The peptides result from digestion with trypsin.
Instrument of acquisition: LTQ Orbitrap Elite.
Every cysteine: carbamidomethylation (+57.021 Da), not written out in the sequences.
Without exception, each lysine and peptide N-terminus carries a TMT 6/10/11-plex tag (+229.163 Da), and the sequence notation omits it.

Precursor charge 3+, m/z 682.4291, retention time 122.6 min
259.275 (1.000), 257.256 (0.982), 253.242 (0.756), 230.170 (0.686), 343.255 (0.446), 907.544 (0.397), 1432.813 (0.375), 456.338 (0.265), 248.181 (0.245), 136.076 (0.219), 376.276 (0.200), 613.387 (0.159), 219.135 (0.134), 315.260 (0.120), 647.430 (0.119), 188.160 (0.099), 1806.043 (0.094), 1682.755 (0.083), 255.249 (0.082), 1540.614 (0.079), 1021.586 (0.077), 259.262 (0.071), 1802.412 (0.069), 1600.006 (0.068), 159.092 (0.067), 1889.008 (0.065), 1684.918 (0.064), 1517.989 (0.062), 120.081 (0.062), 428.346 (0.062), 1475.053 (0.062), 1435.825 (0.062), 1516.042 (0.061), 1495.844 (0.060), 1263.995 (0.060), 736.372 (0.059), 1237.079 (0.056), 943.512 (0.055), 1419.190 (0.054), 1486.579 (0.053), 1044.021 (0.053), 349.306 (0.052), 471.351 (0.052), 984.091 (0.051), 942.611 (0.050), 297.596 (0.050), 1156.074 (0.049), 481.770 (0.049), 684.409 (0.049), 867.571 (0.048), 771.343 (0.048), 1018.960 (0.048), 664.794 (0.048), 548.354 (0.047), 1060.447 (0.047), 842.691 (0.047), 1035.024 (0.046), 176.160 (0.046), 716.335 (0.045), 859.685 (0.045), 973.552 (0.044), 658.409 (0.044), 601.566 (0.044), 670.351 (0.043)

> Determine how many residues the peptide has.
A total of 12 residues.

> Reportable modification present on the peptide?
No, there is none to report.

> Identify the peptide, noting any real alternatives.
LIPNKNPYSAIK, confident, 99%

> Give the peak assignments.
- imm Y, 136.076
- whole tag, 230.170
- a_1, 315.260
- b_1, 343.255
- y_1, 376.276
- a_2, 428.346
- b_2, 456.338
- y_2-H2O, 471.351
- y_4, 647.430
- y_6, 907.544
- y_7, 1021.586

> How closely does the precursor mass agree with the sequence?
Expected m/z 682.4291; deviation +0.1 ppm.

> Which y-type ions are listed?
y1, y4, y6 and y7.

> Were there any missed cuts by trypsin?
1 found, after K5.

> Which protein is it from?
Uncharacterized protein (MGAL_10B085970, A0A8B6DCJ1), residues 114 to 125.